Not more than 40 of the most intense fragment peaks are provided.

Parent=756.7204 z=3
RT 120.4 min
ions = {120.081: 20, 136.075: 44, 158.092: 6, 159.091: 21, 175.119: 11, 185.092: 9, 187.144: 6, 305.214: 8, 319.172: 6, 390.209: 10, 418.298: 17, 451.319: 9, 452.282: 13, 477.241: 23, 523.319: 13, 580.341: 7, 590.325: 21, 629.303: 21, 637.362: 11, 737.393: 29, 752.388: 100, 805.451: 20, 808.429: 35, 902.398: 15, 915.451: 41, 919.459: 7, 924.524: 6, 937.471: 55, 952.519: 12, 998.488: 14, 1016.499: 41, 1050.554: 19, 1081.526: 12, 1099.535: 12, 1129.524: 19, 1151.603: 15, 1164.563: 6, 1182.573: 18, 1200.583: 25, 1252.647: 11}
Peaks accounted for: 175.119 = y1, 319.172 = y3, 390.209 = y4, 477.241 = y5, 590.325 = y6, 737.393 = y7, 808.429 = y8, 937.471 = y9, 1050.554 = y10, 1151.603 = y11, 1252.647 = y12, 452.282 = b1, 523.319 = b2, 580.341 = b3, 637.362 = b4, 752.388 = b5, 915.451 = b6, 1016.499 = b7, 158.092 = y1-NH3, 919.459 = y9-H2O, 998.488 = b7-H2O, 1099.535 = b8-H2O, 1200.583 = b9-H2O, 120.081 = imm. F, 136.075 = imm. Y, 305.214 = cleaved tag
Possible identities:
1. [TMTpro]-FAGGDYTTTIEAFISASGR, firm, 99%
Error: -0.0 ppm
Matched intensity: 76%
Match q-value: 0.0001
Protein: Bifunctional glutamate/proline--tRNA ligase (Eprs1, Q8CGC7)
Residues: 1216-1234
Organism: Mus musculus
Precursor neutral mass: 2267.139 Da
Residues the ladder does not order: S17-G18

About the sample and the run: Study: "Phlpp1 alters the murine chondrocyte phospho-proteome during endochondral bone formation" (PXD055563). Sample source (organism): Mus musculus. The digesting enzyme was trypsin. Data acquired on Orbitrap Fusion Lumos.